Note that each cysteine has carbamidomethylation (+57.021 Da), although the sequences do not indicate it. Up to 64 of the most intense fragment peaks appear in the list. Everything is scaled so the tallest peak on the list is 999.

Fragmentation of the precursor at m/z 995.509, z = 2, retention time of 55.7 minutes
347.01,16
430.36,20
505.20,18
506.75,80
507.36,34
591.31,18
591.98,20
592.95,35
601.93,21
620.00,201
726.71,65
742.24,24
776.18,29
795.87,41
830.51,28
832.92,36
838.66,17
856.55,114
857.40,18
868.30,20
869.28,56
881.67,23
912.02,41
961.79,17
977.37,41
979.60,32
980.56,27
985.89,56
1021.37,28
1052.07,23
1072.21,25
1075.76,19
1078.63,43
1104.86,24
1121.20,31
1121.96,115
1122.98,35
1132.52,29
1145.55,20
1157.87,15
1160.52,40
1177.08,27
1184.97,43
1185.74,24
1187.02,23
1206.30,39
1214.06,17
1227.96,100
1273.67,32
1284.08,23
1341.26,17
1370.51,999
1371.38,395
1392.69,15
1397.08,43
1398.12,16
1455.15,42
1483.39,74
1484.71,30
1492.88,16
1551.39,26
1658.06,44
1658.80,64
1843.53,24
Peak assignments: y6 at 592.95, y8 at 869.28, y10 at 1160.52, y11 at 1273.67, y12 at 1370.51, y13^2+ at 742.24, y15^2+ at 856.55, b5 at 620.00, b9 at 1121.20, b14 at 1658.80, b16 at 1843.53, b5-H2O at 601.93, y12 M+1 at 1371.38
Top hit: DYLDIPLYQYLGGFNAK - 99%
Modifications: none
Elemental formula: C95H136N20O27
Theoretical neutral mass: 1988.9884 Da
Explained intensity: 55%
Cleavages seen: 9 of 16
Measured neutral mass: 1989.003 Da
Order taken from the database: D1-Y2, L3-D4, Y8-Q9, Y10-L11, G12-F14, N15-A16

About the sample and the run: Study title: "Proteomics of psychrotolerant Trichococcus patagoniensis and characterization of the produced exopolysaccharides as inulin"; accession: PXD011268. Species: Trichococcus patagoniensis. Protease used: trypsin. Instrument: LTQ Orbitrap; fragmentation: CID. MS2 resolution: low (0.5 m/z tolerance).